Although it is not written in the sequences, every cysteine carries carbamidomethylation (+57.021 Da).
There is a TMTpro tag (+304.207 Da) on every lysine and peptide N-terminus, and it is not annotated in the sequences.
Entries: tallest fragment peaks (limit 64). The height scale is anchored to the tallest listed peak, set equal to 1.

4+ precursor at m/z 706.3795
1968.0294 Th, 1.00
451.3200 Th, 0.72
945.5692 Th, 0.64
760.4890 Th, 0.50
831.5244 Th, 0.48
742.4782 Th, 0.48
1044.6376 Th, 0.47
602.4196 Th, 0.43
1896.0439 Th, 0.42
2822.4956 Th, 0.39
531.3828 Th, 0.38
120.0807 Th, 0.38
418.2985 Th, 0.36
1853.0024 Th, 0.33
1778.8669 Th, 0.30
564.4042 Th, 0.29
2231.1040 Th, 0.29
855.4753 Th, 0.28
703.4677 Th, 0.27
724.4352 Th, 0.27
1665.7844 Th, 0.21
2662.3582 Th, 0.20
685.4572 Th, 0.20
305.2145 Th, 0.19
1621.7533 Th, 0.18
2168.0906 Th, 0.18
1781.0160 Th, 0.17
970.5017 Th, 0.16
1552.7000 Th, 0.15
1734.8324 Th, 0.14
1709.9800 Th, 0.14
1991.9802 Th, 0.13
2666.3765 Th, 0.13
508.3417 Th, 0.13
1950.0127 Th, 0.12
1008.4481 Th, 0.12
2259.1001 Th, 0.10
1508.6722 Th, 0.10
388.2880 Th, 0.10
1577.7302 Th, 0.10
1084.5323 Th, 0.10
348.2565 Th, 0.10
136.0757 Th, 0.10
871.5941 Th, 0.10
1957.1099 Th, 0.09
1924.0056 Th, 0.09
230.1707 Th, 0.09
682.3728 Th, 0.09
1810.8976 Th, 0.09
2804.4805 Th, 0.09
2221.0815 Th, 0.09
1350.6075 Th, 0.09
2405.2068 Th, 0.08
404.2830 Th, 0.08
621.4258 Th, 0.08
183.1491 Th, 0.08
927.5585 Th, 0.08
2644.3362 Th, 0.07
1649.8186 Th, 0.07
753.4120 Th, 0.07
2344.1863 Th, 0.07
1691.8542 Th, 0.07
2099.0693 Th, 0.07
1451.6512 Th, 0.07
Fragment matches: 451.3200 = y1 +K; 564.4042 = y2 +L; 724.4352 = y3 +C; 855.4753 = y4 +M; 970.5017 = y5 +D; 1350.6075 = y9; 1451.6512 = y10 +T; 1552.7000 = y11 +T; 1665.7844 = y12 +L; 1778.8669 = y13 +I; 1991.9802 = y15 +NV; 2221.0815 = y18 +TGA; 2405.2068 = y20 +LA; 418.2985 = b1 +I; 531.3828 = b2 +L; 602.4196 = b3 +A; 703.4677 = b4 +T; 760.4890 = b5 +G; 831.5244 = b6 +A; 945.5692 = b7 +N; 1044.6376 = b8 +V; 1853.0024 = b16; 1968.0294 = b17 +D; 2099.0693 = b18 +M; 2259.1001 = b19 +C; 685.4572 = b4-18; 742.4782 = b5-18; 927.5585 = b7-18; 1950.0127 = b17-18; 2231.1040 = a19; 2822.4956 = precursor; 305.2145 = whole tag
Likeliest peptide: ILATGANVILTTGGIDDMCLK plus a calcium ion in place of two protons (+37.947 Da), site not determined (probable)
Observed mass: 2821.489 Da

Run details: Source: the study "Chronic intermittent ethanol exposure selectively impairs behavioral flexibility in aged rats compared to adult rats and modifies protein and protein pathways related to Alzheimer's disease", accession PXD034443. Sample from Rattus norvegicus. Recorded for this sample: material: hippocampus; time: aged (70 weeks old at start); tmt mix: ethanol gavage and water gavage rats; fraction: 14. Protease for the digest: trypsin. The mass spectrometer used for acquisition was Q Exactive HF.